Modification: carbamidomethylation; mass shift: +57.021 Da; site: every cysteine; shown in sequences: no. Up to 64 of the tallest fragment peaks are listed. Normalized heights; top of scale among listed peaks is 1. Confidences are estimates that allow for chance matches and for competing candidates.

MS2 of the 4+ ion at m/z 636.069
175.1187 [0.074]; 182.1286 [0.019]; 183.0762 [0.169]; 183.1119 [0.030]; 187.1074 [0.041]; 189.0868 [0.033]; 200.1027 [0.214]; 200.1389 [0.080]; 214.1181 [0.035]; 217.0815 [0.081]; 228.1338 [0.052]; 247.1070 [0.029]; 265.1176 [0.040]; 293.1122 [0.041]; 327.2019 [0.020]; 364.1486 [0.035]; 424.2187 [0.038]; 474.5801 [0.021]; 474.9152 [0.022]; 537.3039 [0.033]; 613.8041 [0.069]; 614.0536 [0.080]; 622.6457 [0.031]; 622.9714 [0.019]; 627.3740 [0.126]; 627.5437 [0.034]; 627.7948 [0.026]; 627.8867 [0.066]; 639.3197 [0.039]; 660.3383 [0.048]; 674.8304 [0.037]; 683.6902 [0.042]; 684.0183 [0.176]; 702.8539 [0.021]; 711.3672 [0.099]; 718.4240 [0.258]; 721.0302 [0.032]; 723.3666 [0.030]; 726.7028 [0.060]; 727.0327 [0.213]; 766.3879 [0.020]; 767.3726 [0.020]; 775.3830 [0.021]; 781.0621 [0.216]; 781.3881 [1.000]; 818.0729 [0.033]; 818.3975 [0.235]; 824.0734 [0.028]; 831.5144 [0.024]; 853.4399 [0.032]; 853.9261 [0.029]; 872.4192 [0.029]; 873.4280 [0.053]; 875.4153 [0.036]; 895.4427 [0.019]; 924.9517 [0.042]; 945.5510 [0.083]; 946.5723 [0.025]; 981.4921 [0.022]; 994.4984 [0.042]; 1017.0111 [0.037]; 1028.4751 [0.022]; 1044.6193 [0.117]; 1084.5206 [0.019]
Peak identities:
mz,ion
175.1187,y1 +R
766.3879,y5
994.4984,y7 +VE
711.3672,y10++ +RRD
474.5801,y10+++
683.6902,y16+++
726.7028,y17+++ +E
781.0621,y18+++ +Y
200.1027,b2 +AQ
702.8539,y10-NH3++
183.0762,b2-NH3
364.1486,int YEA
474.9152,y10+++ M+1
684.0183,y16+++ M+1
727.0327,y17+++ M+1
Hits: {"AQYEALVETNRRDVEEWYIR selected as M+1": "fairly confident"}
Modified residues: none
Elemental formula: C112H170N32O36
Share of listed intensity explained: 30%
Backbone bonds with an ion: 7 of 19
Observed mass: 2540.247 Da (M+1 peak)
Order not fixed by the main ion series: A1-Q2, A5-N10, R11-D13, V14-E15, E16-I19

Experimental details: Organisms in this study: Homo sapiens and Mus musculus. Proteins were proteolysed with trypsin. Spectrometer: Q Exactive.